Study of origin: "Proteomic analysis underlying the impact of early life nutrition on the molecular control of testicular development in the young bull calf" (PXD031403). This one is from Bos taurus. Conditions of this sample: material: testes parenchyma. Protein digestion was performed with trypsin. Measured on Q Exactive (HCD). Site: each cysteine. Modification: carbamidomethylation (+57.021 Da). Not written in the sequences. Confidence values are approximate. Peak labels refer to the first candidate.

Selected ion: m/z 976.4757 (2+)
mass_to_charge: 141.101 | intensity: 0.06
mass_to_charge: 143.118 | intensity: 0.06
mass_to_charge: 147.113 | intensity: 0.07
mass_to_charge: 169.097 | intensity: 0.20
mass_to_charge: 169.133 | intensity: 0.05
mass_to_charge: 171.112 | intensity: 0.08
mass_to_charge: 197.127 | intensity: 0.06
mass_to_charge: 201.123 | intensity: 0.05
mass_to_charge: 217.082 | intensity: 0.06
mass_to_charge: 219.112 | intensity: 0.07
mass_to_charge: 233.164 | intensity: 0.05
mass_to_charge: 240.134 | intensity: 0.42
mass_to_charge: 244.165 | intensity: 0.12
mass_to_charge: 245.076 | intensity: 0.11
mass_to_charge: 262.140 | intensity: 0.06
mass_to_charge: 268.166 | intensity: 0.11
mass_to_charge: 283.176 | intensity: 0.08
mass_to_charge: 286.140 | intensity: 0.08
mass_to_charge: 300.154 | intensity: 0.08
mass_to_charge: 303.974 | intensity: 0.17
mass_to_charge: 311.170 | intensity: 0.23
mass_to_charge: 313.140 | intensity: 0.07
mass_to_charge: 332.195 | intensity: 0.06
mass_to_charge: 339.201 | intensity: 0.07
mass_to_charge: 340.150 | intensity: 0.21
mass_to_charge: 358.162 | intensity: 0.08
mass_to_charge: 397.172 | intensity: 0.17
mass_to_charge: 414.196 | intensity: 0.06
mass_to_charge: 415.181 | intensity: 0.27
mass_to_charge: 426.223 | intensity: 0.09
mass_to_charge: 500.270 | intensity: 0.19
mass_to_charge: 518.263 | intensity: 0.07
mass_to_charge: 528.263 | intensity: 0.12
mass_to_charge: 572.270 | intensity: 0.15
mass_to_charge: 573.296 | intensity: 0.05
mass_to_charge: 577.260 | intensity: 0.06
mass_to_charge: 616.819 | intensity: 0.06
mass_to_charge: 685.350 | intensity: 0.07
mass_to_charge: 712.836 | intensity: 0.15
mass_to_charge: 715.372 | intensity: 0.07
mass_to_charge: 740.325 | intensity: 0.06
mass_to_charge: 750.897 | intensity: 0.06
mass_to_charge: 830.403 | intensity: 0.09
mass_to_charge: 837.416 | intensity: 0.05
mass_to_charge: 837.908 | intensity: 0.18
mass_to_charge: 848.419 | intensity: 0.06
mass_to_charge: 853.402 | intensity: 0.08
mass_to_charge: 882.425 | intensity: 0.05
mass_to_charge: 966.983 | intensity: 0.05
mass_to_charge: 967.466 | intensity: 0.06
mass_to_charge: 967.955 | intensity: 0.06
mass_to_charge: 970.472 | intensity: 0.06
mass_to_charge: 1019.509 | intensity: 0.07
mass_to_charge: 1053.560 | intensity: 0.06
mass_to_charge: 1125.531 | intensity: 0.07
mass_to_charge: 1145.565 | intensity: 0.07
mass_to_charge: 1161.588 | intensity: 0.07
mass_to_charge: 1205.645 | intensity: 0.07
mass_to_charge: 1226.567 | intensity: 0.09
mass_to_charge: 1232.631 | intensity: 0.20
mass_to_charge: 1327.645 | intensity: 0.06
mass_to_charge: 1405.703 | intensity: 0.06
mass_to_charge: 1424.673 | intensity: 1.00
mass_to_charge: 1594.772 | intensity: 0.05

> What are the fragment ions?
y(1) +K: 147.11
y(2) +D: 262.14
y(4) +YF: 572.27
y(5) +I: 685.35
y(6) +Y: 848.42
y(8) +NY: 1125.53
y(9) +T: 1226.57
y(11) +PT: 1424.67
y(11) 2+: 712.84
y(13) +GL: 1594.77
b(2) +ED: 245.08
b(3) +L: 358.16
b(4) +G: 415.18
b(5) +L: 528.26
y(6)-H2O: 830.40
b(3)-H2O: 340.15
b(4)-H2O: 397.17
a(2): 217.08
a(5): 500.27
precursor-H2O 2+: 967.47
precursor-NH3 2+: 967.96
int. LG-CO: 143.12
int. LG: 171.11
int. GLP: 268.17
int. DLG: 286.14
int. PTT: 300.15
int. PTTN: 414.20
int. PTTNY: 577.26
int. PTTNYY: 740.33

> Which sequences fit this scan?
EDLGLPTTNYYIYFDK
Probability correct: 90%

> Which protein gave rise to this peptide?
All-trans-retinol 13,14-reductase (RETSAT, E1BDK9), residues 398 to 413.

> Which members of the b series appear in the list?
b2, b3, b4 and b5.

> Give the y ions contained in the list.
y1, y2, y4, y5, y6, y8, y9, y11 and y13.

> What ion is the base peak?
m/z 1424.673 corresponds to y(11), i.e. the last 11 residues (PTTNYYIYFDK), charge 1+.